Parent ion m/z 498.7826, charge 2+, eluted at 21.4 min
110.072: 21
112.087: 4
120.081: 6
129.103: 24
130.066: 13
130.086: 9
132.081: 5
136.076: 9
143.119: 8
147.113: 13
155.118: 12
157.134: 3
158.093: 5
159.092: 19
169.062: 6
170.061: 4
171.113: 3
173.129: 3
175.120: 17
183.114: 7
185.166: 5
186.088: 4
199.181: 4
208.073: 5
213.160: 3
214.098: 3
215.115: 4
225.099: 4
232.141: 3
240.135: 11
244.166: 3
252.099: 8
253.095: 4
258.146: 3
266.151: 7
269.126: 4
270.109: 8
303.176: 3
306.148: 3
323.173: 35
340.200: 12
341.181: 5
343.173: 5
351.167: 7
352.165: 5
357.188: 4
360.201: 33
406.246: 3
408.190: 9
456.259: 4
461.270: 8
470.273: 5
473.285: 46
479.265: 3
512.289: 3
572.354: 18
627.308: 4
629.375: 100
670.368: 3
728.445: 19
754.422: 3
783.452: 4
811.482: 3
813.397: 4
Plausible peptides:
* GQT(-18.01)VGVIGAGR: probable, 90%
Modified residues: dehydration on T3 | Elemental formula: C42H73N15O13 | Calculated monoisotopic mass: 995.5512 Da | Precursor error: -0.6 ppm | Explained intensity: 59% | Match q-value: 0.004 | Neutral mass: 995.551 Da
Explained peaks: 112.087 imm. R-NH3 | 143.119 internal IG-CO | 155.118 internal T(-18.01)V-CO | 158.093 a2 | 169.062 b2-NH3 | 171.113 internal IG | 175.120 y1 | 183.114 internal T(-18.01)V | 185.166 internal VI-CO | 186.088 b2 | 213.160 internal VI | 215.115 y2-NH3 | 232.141 y2 | 240.135 internal T(-18.01)VG | 252.099 b3-NH3 | 269.126 b3 | 303.176 y3 | 343.173 y4-NH3 | 351.167 b4-NH3 | 360.201 y4 | 406.246 y9 2+ | 408.190 b5-NH3 | 456.259 y5-NH3 | 461.270 y10-H2O 2+ | 470.273 y10 2+ | 473.285 y5 | 572.354 y6 | 629.375 y7 | 728.445 y8 | 811.482 y9

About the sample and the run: Proteolysis: trypsin. Fragmentation mode: HCD.